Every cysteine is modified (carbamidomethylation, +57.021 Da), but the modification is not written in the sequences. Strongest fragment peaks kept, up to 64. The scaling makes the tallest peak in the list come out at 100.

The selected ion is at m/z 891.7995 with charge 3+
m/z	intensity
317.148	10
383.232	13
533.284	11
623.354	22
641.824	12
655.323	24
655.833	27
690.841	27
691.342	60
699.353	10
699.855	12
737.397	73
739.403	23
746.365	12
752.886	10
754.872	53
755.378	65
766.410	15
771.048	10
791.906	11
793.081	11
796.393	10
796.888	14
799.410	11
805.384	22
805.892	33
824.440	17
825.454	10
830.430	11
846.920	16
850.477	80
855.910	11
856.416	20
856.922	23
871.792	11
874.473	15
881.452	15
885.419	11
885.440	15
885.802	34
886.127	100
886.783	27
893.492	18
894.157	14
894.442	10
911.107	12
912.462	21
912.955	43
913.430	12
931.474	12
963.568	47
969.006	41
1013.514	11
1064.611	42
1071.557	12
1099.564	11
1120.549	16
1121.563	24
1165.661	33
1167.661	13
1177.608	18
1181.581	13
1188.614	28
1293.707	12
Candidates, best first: {"LANPHYKPEMQAQTTLINFTVTR": 0.99}
Modified residues: none; Error: +0.8 ppm; Matched intensity: 60%; Precursor neutral mass: 2672.377 Da; Order not fixed by the main ion series: L1-A2, N3-H5, Y6-K7, P8-M10, T20-R23
What each peak is: [(533.284, "b5"), (623.354, "y5"), (655.323, "b11^2"), (690.841, "b12^2"), (737.397, "y6"), (746.365, "b13-17^2"), (754.872, "b13^2"), (755.378, "b13^2 13C"), (796.393, "b14-18^2"), (796.888, "b14-17^2"), (805.384, "b14^2"), (805.892, "b14^2 13C"), (824.440, "b7"), (830.430, "y21^3"), (846.920, "b15-18^2"), (850.477, "y7"), (855.910, "b15^2"), (856.416, "b15^2 13C"), (856.922, "b15^2 13C2"), (885.802, "parent-18^3"), (886.127, "parent-17^3"), (912.462, "b16^2"), (963.568, "y8"), (969.006, "b17^2"), (1064.611, "y9"), (1099.564, "b19^2"), (1165.661, "y10"), (1181.581, "b10"), (1293.707, "y11")]

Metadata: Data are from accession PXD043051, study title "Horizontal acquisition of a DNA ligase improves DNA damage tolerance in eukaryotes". The sample is from Adineta vaga. Sample conditions: material: whole animal soluble protein extract. enzyme=trypsin. Recorded on timsTOF Pro.